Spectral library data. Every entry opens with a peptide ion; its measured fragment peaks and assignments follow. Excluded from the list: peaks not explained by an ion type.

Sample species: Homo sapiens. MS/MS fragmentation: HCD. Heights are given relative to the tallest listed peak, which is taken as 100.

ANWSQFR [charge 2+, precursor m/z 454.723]
mz:120.081 int:3 imm F
mz:158.093 int:8 a2+
mz:159.092 int:48 imm W
mz:169.061 int:22 b2-NH3+
mz:175.119 int:15 y1+
mz:186.087 int:26 b2+
mz:305.161 int:7 y2-NH3+
mz:322.188 int:18 y2+
mz:353.670 int:14 y5-NH3++
mz:355.140 int:5 b3-NH3+
mz:402.177 int:5 WSQ internal
mz:410.692 int:5 y6-NH3++
mz:433.219 int:5 y3-NH3+
mz:446.210 int:8 parent-NH3++
mz:450.246 int:31 y3+
mz:519.269 int:3 y4-H2O+
mz:520.253 int:5 y4-NH3+
mz:537.279 int:100 y4+
mz:706.334 int:6 y5-NH3+
mz:723.357 int:96 y5+
mz:820.374 int:9 y6-NH3+
mz:837.402 int:5 y6+
Confidence: 99%